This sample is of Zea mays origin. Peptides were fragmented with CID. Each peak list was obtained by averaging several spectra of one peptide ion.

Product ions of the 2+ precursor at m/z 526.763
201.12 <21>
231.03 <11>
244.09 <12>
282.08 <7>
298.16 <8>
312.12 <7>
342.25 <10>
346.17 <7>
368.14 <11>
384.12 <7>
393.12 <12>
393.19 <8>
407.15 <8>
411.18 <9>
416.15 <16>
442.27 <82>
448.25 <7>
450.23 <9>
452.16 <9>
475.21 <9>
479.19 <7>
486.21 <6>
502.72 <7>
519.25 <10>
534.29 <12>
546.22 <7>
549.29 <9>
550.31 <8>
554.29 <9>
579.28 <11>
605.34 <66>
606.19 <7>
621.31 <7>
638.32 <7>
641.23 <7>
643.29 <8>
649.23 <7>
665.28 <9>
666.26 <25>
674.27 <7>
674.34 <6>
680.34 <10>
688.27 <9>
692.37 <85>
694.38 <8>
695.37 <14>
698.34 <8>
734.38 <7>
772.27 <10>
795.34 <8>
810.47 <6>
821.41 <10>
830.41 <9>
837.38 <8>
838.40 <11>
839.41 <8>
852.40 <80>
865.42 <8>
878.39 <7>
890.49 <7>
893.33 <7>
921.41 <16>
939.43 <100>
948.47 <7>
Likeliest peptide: LSC[+57.0215]SYPGIR - 0.99
Formula: C45H73N13O14S
Calculated monoisotopic mass: 1051.5121 Da
Share of listed intensity explained: 48%
Bonds covered: 6 of 8
Order not shown by the fragments: P6-I8
Peak identities:
* 201.12 = b2
* 442.27 = y4
* 605.34 = y5
* 692.37 = y6
* 852.40 = y7
* 878.39 = b8
* 921.41 = y8-H2O
* 939.43 = y8